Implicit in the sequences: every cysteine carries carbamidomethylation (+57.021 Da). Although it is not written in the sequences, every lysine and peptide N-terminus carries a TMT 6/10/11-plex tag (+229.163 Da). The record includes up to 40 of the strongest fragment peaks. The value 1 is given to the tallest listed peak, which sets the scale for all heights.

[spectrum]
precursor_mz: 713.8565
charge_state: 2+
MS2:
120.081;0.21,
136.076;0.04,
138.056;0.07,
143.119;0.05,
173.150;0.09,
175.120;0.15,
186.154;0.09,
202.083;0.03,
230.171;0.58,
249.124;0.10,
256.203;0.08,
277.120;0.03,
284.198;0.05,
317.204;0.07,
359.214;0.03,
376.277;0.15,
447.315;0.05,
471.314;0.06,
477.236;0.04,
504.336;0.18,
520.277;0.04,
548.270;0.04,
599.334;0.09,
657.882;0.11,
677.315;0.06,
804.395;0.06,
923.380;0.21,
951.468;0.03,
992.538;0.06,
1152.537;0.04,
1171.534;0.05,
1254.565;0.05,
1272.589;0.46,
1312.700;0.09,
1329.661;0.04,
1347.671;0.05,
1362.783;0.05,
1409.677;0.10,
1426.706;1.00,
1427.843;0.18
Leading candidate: SCAEMDQK (confidence 0.99)
Mods: only the fixed ones
Monoisotopic mass: 1425.6998 Da
Precursor mass error: -0.9 ppm
Cleavages seen: 6 of 7
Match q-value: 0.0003
From protein: Peptidase (H16_A3007, Q0K7D9)
Protein's organism: Cupriavidus necator
Order taken from the database: M5-D6
Labelled peaks:
230.171 → cleaved tag
317.204 → b1
376.277 → y1
477.236 → b2
504.336 → y2
520.277 → a3
548.270 → b3
677.315 → b4
923.380 → b6
1426.706 → precursor

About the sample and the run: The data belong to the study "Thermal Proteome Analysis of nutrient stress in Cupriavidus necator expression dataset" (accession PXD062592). Sample organism: Cupriavidus necator H16. Recorded for this sample: strain: H16; material: cells. The sample was digested using trypsin. Data were collected on Q Exactive. Fragments with a clear isotope pattern were recalculated as singly charged ions.